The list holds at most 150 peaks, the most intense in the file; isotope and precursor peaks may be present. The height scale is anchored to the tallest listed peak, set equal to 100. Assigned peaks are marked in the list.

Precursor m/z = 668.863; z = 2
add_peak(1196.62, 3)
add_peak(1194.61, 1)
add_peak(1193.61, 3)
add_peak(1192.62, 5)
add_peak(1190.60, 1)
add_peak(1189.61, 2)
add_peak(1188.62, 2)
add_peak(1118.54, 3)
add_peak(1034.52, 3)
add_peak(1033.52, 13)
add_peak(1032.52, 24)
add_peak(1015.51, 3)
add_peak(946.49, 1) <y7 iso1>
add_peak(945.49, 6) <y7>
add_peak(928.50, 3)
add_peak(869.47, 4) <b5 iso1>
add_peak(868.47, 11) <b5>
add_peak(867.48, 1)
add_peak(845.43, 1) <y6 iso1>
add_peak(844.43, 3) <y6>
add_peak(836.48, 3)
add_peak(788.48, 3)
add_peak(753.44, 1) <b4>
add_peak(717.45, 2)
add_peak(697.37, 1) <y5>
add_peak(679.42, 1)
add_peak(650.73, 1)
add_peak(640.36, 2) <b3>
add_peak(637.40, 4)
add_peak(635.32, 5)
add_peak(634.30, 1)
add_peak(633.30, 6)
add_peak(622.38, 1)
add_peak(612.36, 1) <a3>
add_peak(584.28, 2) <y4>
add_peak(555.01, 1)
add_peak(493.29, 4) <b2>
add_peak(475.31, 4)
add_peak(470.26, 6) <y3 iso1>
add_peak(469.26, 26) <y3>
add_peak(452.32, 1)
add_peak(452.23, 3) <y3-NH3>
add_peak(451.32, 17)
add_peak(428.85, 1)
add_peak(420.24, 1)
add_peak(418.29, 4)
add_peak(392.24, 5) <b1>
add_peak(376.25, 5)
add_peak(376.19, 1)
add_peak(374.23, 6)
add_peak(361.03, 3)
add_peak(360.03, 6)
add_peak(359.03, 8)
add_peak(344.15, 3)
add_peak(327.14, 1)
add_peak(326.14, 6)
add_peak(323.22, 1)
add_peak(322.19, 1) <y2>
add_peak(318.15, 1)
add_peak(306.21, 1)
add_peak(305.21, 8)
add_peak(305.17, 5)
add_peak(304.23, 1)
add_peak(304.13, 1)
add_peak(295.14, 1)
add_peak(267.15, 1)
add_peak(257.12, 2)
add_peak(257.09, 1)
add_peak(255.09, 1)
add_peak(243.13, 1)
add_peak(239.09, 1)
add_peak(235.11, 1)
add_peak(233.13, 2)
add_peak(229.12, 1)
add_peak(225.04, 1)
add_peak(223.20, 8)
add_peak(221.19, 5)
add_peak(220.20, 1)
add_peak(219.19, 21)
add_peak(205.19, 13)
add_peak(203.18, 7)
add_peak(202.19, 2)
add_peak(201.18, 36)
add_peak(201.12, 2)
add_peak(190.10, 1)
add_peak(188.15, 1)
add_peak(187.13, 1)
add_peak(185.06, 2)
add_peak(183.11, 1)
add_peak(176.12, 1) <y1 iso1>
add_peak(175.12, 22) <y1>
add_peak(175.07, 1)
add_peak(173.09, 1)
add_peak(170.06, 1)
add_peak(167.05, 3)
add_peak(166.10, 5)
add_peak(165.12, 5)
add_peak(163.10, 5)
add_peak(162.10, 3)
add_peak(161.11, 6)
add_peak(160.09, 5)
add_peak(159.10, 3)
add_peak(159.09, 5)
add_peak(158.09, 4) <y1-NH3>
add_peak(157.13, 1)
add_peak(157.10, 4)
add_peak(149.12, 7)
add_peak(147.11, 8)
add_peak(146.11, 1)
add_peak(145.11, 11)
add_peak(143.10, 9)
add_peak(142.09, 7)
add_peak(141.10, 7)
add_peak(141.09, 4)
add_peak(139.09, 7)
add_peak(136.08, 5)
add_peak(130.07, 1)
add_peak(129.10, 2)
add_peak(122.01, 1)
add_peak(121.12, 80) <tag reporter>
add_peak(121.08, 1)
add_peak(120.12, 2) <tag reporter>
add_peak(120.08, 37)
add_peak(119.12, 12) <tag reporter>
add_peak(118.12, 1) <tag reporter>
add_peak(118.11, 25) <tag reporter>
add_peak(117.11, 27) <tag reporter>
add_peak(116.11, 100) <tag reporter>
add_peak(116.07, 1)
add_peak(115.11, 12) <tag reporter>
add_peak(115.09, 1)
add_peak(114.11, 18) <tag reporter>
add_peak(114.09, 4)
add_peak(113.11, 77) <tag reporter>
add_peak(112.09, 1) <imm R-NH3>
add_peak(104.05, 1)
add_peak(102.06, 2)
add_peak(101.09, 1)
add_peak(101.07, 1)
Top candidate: [+304.2054]-STFLDFFR
Confidence in the match: firm
Could also be: n/a
PTMs: an iTRAQ 8-plex tag on the N-terminus | Elemental formula: C57[13C]7H93N14[15N]O16 | Intensity explained: 50% | Backbone bonds with an ion: 7 of 7 | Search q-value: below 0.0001 | Source protein: Alanine--tRNA ligase (AARS, A0A3Q1F7S8) | Residues: 102-109 | Taxon: Acanthochromis polyacanthus | Order not fixed by the main ion series: none

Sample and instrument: The sample was sourced from Acanthochromis polyacanthus. The study examines how elevated CO2 (short-term, long-term developmental and inter-generational exposure) affects the brain proteome of 5-week-old juvenile spiny damselfish whose parents were either behaviourally sensitive or tolerant to elevated CO2. Pools of three brains per treatment and parental phenotype were labelled with iTRAQ 8-plex, giving two experiments (two family lines) each mixing four CO2 treatments for two parental phenotypes. Sample details: material: whole brain; time: juvenile, 5 weeks old; extract: protein, tryptic peptides, SCX fractionated; mixed channels: control and elevated CO2 (short-term, long-term, inter-generational) for sensitive and tolerant parental phenotypes. The protease here was trypsin. These spectra were measured on Q Exactive HF.